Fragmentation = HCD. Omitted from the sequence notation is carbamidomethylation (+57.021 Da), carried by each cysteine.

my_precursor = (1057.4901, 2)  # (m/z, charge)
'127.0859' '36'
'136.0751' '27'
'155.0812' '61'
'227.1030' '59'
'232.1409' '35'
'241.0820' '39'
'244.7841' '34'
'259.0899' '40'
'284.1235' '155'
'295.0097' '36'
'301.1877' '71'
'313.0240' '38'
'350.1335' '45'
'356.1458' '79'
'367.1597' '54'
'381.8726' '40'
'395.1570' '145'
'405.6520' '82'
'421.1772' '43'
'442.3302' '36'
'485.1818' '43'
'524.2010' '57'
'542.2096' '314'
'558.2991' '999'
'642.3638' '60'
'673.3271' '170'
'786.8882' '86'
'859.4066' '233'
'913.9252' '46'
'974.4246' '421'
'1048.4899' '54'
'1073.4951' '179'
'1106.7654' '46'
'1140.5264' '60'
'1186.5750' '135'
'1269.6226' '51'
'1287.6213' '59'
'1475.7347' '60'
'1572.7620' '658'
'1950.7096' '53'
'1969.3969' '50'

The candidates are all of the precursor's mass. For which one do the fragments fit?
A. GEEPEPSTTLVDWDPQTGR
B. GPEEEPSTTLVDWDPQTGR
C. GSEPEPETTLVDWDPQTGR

Option B. b and y ions matched to peaks: 13 for A, 15 for B and 9 for C.

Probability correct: 0.99
Annotation: 127.09 -> a2, 155.08 -> b2, 227.10 -> int. PE, 232.14 -> y2, 241.08 -> int. EE-18, 259.09 -> int. EE, 284.12 -> b3, 356.15 -> int. PEE, 395.16 -> b4-18, 524.20 -> b5-18, 542.21 -> b5, 558.30 -> y5, 673.33 -> y6, 786.89 -> y14^2, 859.41 -> y7, 974.42 -> y8, 1048.49 -> p-18^2, 1073.50 -> y9, 1140.53 -> b11, 1186.58 -> y10, 1269.62 -> y11-18, 1287.62 -> y11, 1475.73 -> y13, 1572.76 -> y14